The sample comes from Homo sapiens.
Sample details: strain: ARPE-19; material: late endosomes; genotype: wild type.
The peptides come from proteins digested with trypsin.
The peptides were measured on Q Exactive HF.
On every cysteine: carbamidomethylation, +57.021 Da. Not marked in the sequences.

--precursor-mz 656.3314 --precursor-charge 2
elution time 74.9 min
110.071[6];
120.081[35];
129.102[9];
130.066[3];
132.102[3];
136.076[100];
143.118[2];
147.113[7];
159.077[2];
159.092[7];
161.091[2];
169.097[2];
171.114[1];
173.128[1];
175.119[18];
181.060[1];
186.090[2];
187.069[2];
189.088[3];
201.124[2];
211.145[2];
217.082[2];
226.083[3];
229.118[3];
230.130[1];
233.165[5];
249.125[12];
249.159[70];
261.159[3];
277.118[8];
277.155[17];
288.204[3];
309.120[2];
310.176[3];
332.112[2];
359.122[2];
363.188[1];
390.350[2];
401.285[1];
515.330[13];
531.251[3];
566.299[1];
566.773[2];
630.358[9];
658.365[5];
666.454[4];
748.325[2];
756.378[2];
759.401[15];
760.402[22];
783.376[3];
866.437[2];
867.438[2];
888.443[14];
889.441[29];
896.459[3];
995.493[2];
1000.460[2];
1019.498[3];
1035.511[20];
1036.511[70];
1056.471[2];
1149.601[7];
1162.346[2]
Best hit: YLFEEDNLLR [very strong, 99%]
Molecular formula: C60H90N14O19 | Monoisotopic mass: 1310.6507 Da | Error: -1.8 ppm | Matched intensity: 59% | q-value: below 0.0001 | From protein: Matrilin-2 (MATN2, O00339)
Peak identities:
  120.08 Imm-F
  136.08 Imm-Y
  175.12 y1
  233.17 LF-CO internal
  249.13 FE-CO internal
  249.16 a2
  261.16 LF internal
  277.12 FE internal
  277.16 b2
  288.20 y2
  359.12 EDN internal
  401.29 y3
  515.33 y4
  630.36 y5
  759.40 y6
  888.44 y7
  1035.51 y8